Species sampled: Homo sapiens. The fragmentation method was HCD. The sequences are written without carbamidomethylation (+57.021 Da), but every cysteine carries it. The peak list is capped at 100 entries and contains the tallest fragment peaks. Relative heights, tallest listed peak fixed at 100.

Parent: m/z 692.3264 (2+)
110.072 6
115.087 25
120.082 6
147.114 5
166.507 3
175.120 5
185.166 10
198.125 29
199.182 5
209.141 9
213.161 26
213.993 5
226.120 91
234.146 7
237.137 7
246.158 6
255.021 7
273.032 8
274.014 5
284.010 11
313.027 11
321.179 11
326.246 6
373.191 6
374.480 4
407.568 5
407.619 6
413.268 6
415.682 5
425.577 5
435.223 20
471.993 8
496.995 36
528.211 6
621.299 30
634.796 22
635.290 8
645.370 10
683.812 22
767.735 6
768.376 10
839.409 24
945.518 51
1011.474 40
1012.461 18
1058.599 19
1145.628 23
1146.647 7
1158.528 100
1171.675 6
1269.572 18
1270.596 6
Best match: PQFGDAFWNSSK
ID confidence: almost certain, 99%
Molecular formula: C64H86N16O19; Precursor error: +9.2 ppm; Observed mass: 1382.638 Da; Order taken from the database: P1-Q2, G4-D5
What each peak is:
y10+	1158.528
b2+	226.120
y5+	621.299
a2+	198.125
y7+	839.409
parent-NH3++	683.812
y11-H2O++	634.796
y4+	435.223
y11-NH3+	1269.572
y3+	321.179
y6+	768.376
y11-NH3++	635.290
y2+	234.146
b3+	373.191
b5-NH3+	528.211
immonium F	120.082
y1+	147.114